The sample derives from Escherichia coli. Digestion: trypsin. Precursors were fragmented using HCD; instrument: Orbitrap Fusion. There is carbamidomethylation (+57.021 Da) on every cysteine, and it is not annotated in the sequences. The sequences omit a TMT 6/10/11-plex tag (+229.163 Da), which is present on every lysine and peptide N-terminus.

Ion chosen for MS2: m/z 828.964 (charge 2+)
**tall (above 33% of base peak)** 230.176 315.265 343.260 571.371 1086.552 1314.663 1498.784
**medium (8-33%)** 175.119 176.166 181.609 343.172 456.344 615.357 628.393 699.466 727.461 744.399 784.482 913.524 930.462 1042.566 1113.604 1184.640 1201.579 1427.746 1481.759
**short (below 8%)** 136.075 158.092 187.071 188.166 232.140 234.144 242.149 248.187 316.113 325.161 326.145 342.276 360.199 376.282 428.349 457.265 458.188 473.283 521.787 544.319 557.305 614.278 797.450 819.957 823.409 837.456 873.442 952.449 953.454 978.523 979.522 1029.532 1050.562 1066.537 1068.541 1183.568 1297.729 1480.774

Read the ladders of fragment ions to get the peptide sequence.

Precursor: m/z 828.964; charge: 2+; neutral mass: 1655.913 Da.

In the y series, reading runs from the C-terminus and begins at water plus a proton (19.018):
y1 175.119: +156.101 = R
y2 232.140: +57.021 = G
y3 360.199: +128.059 = Q
y4 473.283: +113.084 = L/I
y5 544.319: +71.036 = A
y6 615.357: +71.038 = A
y7 744.399: +129.042 = E
y8 873.442: +129.043 = E
y9 930.462: +57.020 = G
y10 1029.532: +99.070 = V
y11 1086.552: +57.020 = G
y12 1201.579: +115.027 = D
y13 1314.663: +113.084 = L/I
From the final y ion to the whole peptide (MH+): 342.26 = L/I with the terminal +229.16

Start at 1.007 (a proton) and follow the b series from the N-terminus:
b2 456.344: +455.337 = a mass that would fit L/I + L/I, after taking off the terminal +229.16
b3 571.371: +115.027 = D
b4 628.393: +57.022 = G
b5 727.461: +99.068 = V
b6 784.482: +57.021 = G
b7 913.524: +129.042 = E
b8 1042.566: +129.042 = E
b9 1113.604: +71.038 = A
b10 1184.640: +71.036 = A
b11 1297.729: +113.089 = L/I
Going from the last b ion to the whole peptide (MH+ minus water): 341.18 = residues left unassigned

The matching peptide is IIDGVGEEAAIQGR; 1655.905 Da is its calculated mass. Telling L from I takes more than these masses.

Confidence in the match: 99%
Marked peaks: 158.092 y(1)-17 | 175.119 y(1) | 187.071 int. GE | 232.140 y(2) | 242.149 int. IQ | 316.113 int. GEE | 343.172 y(3)-17 | 360.199 y(3) | 428.349 a(2) | 456.344 b(2) | 473.283 y(4) | 544.319 y(5) | 571.371 b(3) | 615.357 y(6) | 628.393 b(4) | 727.461 b(5) | 744.399 y(7) | 784.482 b(6) | 819.957 precursor-18^2 | 873.442 y(8) | 913.524 b(7) | 930.462 y(9) | 1029.532 y(10) | 1042.566 b(8) | 1068.541 y(11)-18 | 1086.552 y(11) | 1113.604 b(9) | 1183.568 y(12)-18 | 1184.640 b(10) | 1201.579 y(12) | 1297.729 b(11) | 1314.663 y(13)